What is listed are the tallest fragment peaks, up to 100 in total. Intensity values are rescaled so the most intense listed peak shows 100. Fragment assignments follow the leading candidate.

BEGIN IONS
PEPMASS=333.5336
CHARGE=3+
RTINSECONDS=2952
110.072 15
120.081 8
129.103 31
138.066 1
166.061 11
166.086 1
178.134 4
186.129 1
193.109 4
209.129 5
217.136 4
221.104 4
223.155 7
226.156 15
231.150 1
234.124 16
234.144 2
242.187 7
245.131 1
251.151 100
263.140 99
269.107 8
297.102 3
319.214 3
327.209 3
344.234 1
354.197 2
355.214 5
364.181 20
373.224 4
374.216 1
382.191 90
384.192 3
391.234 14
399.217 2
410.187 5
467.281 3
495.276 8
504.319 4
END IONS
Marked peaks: 166.086 y1; 263.140 y2; 391.234 y3; 504.319 y4; 251.151 b2; 382.191 b3; 495.276 b4; 245.131 y2-H2O; 373.224 y3-H2O; 364.181 b3-H2O; 223.155 a2; 354.197 a3; 467.281 a4; 226.156 KP internal; 242.187 LK internal; 269.107 HM internal; 110.072 imm. H; 120.081 imm. F
Top candidate: LHMILKPF
Certainty: confident, 99%
Molecular formula: C49H79N11O9S
Share of listed intensity explained: 79%
Bonds covered: 6 of 7
Taxon: Homo sapiens

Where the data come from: The sample was prepared from Homo sapiens. The method of fragmentation was HCD.